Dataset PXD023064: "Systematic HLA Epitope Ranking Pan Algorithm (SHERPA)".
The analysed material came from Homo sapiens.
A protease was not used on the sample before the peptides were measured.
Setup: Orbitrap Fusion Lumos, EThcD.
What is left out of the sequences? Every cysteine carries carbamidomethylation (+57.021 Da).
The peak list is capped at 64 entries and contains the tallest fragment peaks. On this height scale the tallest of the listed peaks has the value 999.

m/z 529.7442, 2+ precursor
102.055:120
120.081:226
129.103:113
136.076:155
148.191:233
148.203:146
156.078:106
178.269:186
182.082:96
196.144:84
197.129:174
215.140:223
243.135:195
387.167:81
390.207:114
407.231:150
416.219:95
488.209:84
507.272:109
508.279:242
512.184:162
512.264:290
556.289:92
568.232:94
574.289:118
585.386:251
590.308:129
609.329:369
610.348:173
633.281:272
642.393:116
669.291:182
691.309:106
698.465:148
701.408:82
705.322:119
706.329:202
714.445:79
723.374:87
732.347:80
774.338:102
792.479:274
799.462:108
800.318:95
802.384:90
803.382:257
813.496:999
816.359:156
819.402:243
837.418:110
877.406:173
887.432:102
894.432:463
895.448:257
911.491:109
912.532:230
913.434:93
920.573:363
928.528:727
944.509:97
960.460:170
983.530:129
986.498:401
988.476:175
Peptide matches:
  EIFTTNNGY (confidence 99%)
Mods: none | Elemental formula: C47H67N11O17 | Calculated monoisotopic mass: 1057.4716 Da | Backbone bonds with an ion: 8 of 8 | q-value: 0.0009 | Species: Homo sapiens | Neutral mass: 1057.474 Da | Order not fixed by the main ion series: none
Ion assignments: 102.055: a1, 120.081: F immonium, 136.076: Y immonium, 182.082: y1, 215.140: a2, 243.135: b2, 387.167: int. TNNG, 390.207: b3, 407.231: c3, 507.272: c4-H, 508.279: c4, 568.232: y5, 574.289: b5-H2O, 609.329: c5, 669.291: y6, 706.329: b6, 723.374: c6, 800.318: z7, 802.384: b7-H2O, 816.359: y7, 837.418: c7, 877.406: b8, 894.432: c8, 913.434: z8